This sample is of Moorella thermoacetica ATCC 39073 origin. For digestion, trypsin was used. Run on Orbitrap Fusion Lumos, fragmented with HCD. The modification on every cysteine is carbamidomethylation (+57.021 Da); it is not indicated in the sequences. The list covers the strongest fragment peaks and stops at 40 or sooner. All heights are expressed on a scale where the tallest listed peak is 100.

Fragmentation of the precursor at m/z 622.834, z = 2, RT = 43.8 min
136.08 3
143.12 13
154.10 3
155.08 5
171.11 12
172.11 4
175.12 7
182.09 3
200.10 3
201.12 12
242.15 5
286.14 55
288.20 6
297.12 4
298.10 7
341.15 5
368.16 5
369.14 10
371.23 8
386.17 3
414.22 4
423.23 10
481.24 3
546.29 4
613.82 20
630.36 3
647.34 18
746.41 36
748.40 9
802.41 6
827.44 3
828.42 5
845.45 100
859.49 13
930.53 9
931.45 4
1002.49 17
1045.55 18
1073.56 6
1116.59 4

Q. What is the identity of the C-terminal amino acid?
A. Arginine, R.

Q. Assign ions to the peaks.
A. y1 +R (175.12); y2 +I (288.20); y4 +EE (546.29); y5 +T (647.34); y6 +V (746.41); y7 +I (859.49); y8 +A (930.53); y9 +D (1045.55); y10 +A (1116.59); b2 +QA (200.10); b4 +DA (386.17); b2-H2O (182.09); b3-H2O (297.12); b3-NH3 (298.10); b4-H2O (368.16); b4-NH3 (369.14); b5-H2O (481.24); a2 (172.11); prec-H2O++ (613.82)

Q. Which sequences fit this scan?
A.
1. QADAIVTEEIR, probability 0.90
Apparently also in the isolation window: IQAEGDEAVGVR (2+, m/z 622.32): b2 (242.15); y6 (630.36); y8 (802.41); y9 (931.45); y10 (1002.49)